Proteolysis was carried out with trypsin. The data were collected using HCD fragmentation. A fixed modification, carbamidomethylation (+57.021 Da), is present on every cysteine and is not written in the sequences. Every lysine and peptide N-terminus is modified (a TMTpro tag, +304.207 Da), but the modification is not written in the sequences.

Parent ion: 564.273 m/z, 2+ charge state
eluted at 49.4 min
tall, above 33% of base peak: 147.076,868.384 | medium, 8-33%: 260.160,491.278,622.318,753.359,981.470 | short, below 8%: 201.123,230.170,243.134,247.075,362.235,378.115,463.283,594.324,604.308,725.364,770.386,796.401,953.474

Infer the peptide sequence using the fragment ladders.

In neutral form, the 2+ precursor at m/z 564.273 has a mass of 1126.531 Da.

b series, read from the N-terminus, beginning at a proton (1.007):
b1 362.235: +361.228 = G with the terminal +304.21
b2 491.278: +129.043 = E
b3 622.318: +131.040 = M
b4 753.359: +131.041 = M
b5 868.384: +115.025 = D
b6 981.470: +113.086 = L/I
What remains between the final b ion and the whole peptide (MH+, less water)? 128.06 = Q

GEMMDLQ is the matched peptide, and its calculated mass is 1126.532 Da. The steps do not tell L from I, so the letters chosen there are not shown by the ladders.

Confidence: 99%
Ions assigned:
y1	147.076
y2-17	243.134
int MD	247.075
y2	260.160
b1	362.235
int MMD	378.115
a2	463.283
b2	491.278
a3	594.324
b3-18	604.308
b3	622.318
a4	725.364
b4	753.359
b5	868.384
a6	953.474
b6	981.470